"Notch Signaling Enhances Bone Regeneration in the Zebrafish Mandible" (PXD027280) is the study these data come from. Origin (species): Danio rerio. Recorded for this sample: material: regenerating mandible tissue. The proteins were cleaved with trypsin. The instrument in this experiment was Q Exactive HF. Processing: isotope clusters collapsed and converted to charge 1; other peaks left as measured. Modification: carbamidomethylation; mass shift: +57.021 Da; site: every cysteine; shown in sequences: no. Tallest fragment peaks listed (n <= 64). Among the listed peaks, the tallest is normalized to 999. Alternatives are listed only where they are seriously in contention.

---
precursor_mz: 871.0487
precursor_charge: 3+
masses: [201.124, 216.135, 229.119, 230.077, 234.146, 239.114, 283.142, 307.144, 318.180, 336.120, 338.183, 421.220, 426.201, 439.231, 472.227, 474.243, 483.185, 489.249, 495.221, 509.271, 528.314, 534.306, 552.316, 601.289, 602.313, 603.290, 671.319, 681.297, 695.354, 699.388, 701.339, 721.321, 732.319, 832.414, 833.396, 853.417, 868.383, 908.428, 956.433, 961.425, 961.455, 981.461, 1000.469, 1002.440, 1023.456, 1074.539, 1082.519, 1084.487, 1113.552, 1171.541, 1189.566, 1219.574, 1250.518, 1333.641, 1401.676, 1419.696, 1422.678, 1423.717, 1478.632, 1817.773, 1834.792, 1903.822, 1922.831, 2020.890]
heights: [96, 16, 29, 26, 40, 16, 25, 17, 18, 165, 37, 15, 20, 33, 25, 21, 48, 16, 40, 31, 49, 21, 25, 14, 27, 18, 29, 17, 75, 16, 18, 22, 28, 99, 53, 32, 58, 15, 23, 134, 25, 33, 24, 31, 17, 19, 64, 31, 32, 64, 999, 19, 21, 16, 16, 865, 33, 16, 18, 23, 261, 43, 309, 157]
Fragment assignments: [(216.14, "y4++"), (318.18, "y3+"), (426.20, "y7++"), (528.31, "y5+"), (908.43, "y8+"), (1023.46, "y9+")]
Best candidate: CEDCARPLSIEADADGCYPLNGK [0.90]
Elemental formula: C106H167N31O40S3
Calculated monoisotopic mass: 2610.1149 Da
Error: +3.6 ppm
Bond coverage: 6 of 22
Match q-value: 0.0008
Protein: Zyxin (zyx, F1QC03)
Taxon: Danio rerio